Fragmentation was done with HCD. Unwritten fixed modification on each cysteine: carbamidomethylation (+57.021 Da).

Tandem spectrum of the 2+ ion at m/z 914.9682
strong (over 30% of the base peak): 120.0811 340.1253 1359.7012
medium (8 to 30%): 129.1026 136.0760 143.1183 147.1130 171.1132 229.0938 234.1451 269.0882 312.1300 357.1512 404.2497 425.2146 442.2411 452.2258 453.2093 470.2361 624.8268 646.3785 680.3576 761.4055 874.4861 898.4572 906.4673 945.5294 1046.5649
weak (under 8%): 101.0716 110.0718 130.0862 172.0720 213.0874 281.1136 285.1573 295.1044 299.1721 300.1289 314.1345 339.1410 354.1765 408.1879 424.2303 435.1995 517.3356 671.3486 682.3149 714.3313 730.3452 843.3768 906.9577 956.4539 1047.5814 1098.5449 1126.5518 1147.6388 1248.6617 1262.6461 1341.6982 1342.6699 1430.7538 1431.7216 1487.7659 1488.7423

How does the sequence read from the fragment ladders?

With a charge of 2+, the precursor at m/z 914.9682 amounts to 1827.922 Da as a neutral molecule.

y series from the C-terminal end, starting value H2O + H+ (19.018):
y1 147.1130: +128.0952 = K
y2 234.1451: +87.0321 = S
y4 404.2497: +170.1046 = a gap that could be A + V, or G + L/I
y5 517.3356: +113.0859 = L/I
y6 646.3785: +129.0429 = E
y7 761.4055: +115.0270 = D
y8 874.4861: +113.0806 = L/I
y9 945.5294: +71.0433 = A
y10 1046.5649: +101.0355 = T
y12 1262.6461: +216.0812 = a gap that could be D + T, or E + S
y13 1359.7012: +97.0551 = P
y14 1430.7538: +71.0526 = A
y15 1487.7659: +57.0121 = G
The gap from the last y ion to the whole peptide (MH+) is 341.16, which corresponds to residues not identified by this step

b ladder from the N-terminus, baseline proton = 1.007:
b2 171.1132: +170.1059 = a gap that could be A + V, or G + L/I
b3 285.1573: +114.0441 = N
b ion 470.2361: +185.0788 = a gap that could be A + N, or G + Q
b ion 682.3149: +212.0788 = a gap that could be D + P

Given the precursor mass, the b ion at 285.1573 and the y ion at 1487.7659 break bonds that are 57.01 apart: G
Given the precursor mass, the b ion at 682.3149 and the y ion at 1262.6461 break bonds that are 115.02 apart: D
Given the precursor mass, the b ion at 682.3149 and the y ion at 1046.5649 break bonds that are 101.06 apart: T

Partial sequence: {170.1059}NGGAPDTTALDEL{170.1046}SK. Mass does not tell L from I, so L stands for either.

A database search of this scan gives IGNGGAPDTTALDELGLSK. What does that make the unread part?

IG accounts for the 170.1059 gap (calc. 170.106).
GL accounts for the 170.1046 gap (calc. 170.106).
Its calculated mass is 1827.921 Da, and the precursor gives 1827.922.

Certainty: near certain, 99%
Peak assignments:
129.10  y1-18
130.09  y1-17
143.12  a2
147.11  y1
171.11  b2
172.07  GN internal
213.09  PD internal
229.09  GNG internal
234.15  y2
285.16  b3
300.13  NGGA internal
314.13  PDT internal
404.25  y4
442.24  a6
452.23  b6-18
453.21  b6-17
470.24  b6
517.34  y5
646.38  y6
671.35  y13-18(2+)
680.36  y13(2+)
682.31  b8
761.41  y7
874.49  y8
906.47  precursor-17(2+)
945.53  y9
1046.56  y10
1147.64  y11
1262.65  y12
1341.70  y13-18
1342.67  y13-17
1359.70  y13
1430.75  y14
1487.77  y15